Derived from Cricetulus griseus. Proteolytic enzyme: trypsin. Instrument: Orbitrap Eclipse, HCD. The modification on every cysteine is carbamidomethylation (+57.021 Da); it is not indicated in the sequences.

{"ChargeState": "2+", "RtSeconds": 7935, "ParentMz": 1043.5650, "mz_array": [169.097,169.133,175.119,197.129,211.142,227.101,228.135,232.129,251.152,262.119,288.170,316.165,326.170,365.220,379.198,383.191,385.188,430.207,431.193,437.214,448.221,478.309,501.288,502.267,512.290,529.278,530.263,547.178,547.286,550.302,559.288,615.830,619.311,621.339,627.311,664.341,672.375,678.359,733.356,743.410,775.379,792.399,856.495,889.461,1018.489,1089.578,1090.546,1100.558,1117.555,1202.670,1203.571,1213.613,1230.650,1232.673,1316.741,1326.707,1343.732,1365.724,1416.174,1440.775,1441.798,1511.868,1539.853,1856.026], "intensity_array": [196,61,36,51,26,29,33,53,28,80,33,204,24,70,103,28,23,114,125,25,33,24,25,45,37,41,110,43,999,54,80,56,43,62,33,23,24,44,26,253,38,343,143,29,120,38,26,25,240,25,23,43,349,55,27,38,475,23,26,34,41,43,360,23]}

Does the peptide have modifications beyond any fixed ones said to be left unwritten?
Nope.

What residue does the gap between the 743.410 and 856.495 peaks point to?
That is a gap of 113.085, so it matches leucine or isoleucine (L/I) (residue mass 113.084).

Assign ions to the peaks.
ion	m/z
y5	547.286
b13	1343.732
b15	1539.853
b12	1230.650
b8	792.399
y7	743.410
b11	1117.555
int PAF	316.165
int PA	169.097
y8	856.495
b10	1018.489
int PAFN	430.207
y5-NH3	530.263
y3	379.198
int FN	262.119
b11++	559.288
int PVPA	365.220
b6	621.339
int PV-CO	169.133
b12++	615.830
b5	550.302
y2	232.129
int PV	197.129
b7	678.359
a15	1511.868
b12-NH3	1213.613
a11	1089.578
b13-NH3	1326.707
b8-NH3	775.379
int PVPAF	512.290
b14	1440.775
b9	889.461
int PE	227.101
b2	251.152
b11-NH3	1100.558
b4	437.214
b13++	672.375
int PEV	326.170

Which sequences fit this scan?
{"HIADLAGNPEVILPVPAFNV": "99%"}

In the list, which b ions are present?
b2, b4, b5, b6, b7, b8, b9, b10, b11, b12, b13, b14 and b15.

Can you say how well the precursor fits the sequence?
The calculated m/z comes out at 1043.5702, for an error of -5.0 ppm.

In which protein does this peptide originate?
phosphopyruvate hydratase (LOC113830659, A0A9J7JD91), residues 133 to 152; it is shared, with other genes numbering 5.